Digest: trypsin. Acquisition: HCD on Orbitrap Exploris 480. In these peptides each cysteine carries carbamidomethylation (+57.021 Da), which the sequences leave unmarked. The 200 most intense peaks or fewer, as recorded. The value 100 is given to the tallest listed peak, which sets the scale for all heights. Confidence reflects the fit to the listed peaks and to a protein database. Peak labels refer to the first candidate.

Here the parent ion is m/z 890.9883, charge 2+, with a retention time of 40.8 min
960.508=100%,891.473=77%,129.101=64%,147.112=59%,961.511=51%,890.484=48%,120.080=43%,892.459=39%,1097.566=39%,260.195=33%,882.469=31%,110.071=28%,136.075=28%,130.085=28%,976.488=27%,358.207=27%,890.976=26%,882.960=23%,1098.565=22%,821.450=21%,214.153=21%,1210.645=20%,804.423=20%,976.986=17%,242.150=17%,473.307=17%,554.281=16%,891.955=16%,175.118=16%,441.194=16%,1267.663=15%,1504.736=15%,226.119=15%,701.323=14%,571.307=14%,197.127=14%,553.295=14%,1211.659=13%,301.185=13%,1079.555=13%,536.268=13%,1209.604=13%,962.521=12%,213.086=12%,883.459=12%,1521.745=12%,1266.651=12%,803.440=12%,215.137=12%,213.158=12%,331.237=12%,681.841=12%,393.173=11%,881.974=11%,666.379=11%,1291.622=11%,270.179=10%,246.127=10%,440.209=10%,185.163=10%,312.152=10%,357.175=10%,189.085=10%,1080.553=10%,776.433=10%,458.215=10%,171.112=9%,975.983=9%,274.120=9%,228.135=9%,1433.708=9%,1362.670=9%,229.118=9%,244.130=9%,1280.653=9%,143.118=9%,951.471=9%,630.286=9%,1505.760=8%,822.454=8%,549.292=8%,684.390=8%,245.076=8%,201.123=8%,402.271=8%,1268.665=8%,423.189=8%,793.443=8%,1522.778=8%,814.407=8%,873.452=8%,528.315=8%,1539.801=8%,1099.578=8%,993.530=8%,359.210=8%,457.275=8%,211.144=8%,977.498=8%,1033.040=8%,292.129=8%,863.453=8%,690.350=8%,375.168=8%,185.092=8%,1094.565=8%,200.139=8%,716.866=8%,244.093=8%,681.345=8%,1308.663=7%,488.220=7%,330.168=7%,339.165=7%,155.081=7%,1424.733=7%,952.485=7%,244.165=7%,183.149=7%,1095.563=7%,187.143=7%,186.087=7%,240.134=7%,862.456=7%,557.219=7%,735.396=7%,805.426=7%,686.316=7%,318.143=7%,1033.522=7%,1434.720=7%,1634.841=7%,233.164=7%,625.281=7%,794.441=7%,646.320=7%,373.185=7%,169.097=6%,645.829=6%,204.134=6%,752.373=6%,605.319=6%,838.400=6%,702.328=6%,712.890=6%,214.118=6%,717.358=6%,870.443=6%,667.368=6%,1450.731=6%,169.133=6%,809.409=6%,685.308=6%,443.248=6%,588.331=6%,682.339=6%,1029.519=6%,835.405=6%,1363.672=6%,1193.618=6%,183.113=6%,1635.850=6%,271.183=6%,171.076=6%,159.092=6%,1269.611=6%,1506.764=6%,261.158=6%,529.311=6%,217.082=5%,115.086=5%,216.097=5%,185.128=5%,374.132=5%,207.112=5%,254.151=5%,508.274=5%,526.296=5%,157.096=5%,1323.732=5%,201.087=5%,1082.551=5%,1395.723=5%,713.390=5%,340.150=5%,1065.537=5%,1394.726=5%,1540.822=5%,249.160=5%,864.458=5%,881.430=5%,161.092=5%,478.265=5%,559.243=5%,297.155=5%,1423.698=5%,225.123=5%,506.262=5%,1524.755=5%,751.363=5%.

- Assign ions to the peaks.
  147.11 is y1 | 260.20 is y2 | 331.24 is y3 | 402.27 is y4 | 473.31 is y5 | 588.33 is y6 | 735.40 is y7 | 863.45 is y8 | 960.51 is y9 | 1097.57 is y10 | 549.29 is y10^2 | 1210.65 is y11 | 1323.73 is y12 | 712.89 is y13^2 | 1539.80 is y14 | 242.15 is b2 | 357.18 is b3 | 458.22 is b4 | 571.31 is b5 | 684.39 is b6 | 821.45 is b7 | 1193.62 is b10 | 1308.66 is b11 | 690.35 is b12^2 | 1450.73 is b13 | 1521.75 is b14 | 1634.84 is b15 | 129.10 is y1-H2O | 130.09 is y1-NH3 | 1079.56 is y10-H2O | 1522.78 is y14-NH3 | 225.12 is b2-NH3 | 339.17 is b3-H2O | 340.15 is b3-NH3 | 440.21 is b4-H2O | 441.19 is b4-NH3 | 553.30 is b5-H2O | 554.28 is b5-NH3 | 666.38 is b6-H2O | 667.37 is b6-NH3 | 803.44 is b7-H2O | 804.42 is b7-NH3 | 1029.52 is b9-NH3 | 1291.62 is b11-NH3 | 645.83 is b11-H2O^2 | 646.32 is b11-NH3^2 | 1362.67 is b12-NH3 | 681.35 is b12-H2O^2 | 681.84 is b12-NH3^2 | 1433.71 is b13-NH3 | 716.87 is b13-H2O^2 | 717.36 is b13-NH3^2 | 1504.74 is b14-NH3 | 752.37 is b14-H2O^2 | 809.41 is b15-NH3^2 | 214.15 is a2 | 1280.65 is a11 | 881.97 is prec-H2O^2 | 882.47 is prec-NH3^2 | 890.98 is prec^2 | 185.13 is internal AL | 187.14 is internal TL-CO | 189.09 is internal DT-CO | 197.13 is internal TL-H2O | 201.12 is internal LD-CO | 214.12 is internal AAA | 215.14 is internal TL | 217.08 is internal DT | 226.12 is internal PQ | 229.12 is internal LD | 373.19 is internal PQF | 443.25 is internal LDTL | 630.29 is internal PQFDAA | 110.07 is imm H | 120.08 is imm F | 682.34 is b12-NH3^2 iso1 | 713.39 is y13^2 iso1 | 805.43 is b7-NH3 iso1 | 822.45 is b7 iso1 | 864.46 is y8 iso1 | 961.51 is y9 iso1 | 962.52 is y9 iso2 | 1080.55 is y10-H2O iso1 | 1098.57 is y10 iso1 | 1099.58 is y10 iso2 | 1211.66 is y11 iso1 | 1363.67 is b12-NH3 iso1 | 1434.72 is b13-NH3 iso1 | 1635.85 is b15 iso1

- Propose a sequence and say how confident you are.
  QLDTLLHPQFDAAALK
Probability correct: 99%